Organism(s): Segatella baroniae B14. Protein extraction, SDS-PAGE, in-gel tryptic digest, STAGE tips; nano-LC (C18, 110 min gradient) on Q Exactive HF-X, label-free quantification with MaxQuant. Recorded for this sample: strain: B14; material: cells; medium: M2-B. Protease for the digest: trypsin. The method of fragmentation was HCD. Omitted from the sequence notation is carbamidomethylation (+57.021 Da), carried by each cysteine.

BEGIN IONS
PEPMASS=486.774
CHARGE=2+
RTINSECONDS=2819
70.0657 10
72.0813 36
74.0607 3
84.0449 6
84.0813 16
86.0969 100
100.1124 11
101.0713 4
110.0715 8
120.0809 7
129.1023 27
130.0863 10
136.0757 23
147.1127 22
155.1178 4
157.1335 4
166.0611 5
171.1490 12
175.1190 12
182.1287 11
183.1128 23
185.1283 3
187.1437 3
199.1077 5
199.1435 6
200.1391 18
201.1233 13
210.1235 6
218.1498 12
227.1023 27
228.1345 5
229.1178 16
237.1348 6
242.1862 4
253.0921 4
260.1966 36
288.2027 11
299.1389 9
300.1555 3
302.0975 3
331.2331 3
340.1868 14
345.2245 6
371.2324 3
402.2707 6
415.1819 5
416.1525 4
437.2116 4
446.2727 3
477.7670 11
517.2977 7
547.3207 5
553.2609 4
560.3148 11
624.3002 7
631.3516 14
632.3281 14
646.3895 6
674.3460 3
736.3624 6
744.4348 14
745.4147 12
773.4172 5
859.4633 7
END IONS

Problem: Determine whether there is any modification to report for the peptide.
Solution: No, none to report.

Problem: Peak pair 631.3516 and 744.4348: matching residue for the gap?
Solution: Observed difference: 113.0832. Matching residue: leucine or isoleucine (L/I). Residue mass: 113.0841.

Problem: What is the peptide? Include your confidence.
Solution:
* IDLANTAVR | 99%

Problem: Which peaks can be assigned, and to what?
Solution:
y1 175.1190
y3 345.2245
y4 446.2727
y5 560.3148
y6 631.3516
y7 744.4348
y8 859.4633
b2 229.1178
a2 201.1233
precursor-H2O(2+) 477.7670
int(DLA) 300.1555
Imm-V 72.0813
Imm-T 74.0607
Imm-L/I 86.0969